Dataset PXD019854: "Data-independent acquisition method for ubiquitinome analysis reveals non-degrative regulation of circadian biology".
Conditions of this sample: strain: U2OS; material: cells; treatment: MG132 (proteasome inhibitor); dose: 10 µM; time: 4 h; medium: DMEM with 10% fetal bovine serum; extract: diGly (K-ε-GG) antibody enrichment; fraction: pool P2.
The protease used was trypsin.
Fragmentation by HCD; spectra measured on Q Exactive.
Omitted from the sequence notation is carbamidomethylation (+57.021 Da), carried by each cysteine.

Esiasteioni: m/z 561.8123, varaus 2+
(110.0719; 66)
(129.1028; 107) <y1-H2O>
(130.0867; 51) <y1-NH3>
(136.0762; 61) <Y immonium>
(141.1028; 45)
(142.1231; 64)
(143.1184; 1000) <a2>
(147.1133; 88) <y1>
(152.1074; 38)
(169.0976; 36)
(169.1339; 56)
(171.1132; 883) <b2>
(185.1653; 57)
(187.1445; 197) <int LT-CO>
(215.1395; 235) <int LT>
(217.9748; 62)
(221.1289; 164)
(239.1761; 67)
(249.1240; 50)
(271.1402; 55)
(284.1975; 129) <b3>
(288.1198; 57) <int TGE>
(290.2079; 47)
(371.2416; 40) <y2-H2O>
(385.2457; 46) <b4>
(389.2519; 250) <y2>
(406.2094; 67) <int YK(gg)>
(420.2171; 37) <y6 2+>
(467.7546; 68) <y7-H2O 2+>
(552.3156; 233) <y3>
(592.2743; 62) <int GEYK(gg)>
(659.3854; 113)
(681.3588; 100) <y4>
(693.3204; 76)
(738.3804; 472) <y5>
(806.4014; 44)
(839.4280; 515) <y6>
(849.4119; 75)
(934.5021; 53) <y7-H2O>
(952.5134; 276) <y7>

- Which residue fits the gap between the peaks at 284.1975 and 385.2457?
  Here the gap is 101.0482, a match for threonine (T) with its residue mass of 101.0477.

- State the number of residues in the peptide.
  Number of residues: 9.

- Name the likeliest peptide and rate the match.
  AVLTGEYK(gg)K
Match confidence: secure

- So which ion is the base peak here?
  Peak m/z 143.1184 -> a2: the first 2 residues (AV), charge 1+, minus CO.

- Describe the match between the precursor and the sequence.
  The deviation from the calculated m/z of 561.8113 is +1.8 ppm.

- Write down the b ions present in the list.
  b2, b3 and b4.

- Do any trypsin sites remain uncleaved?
  No missed sites.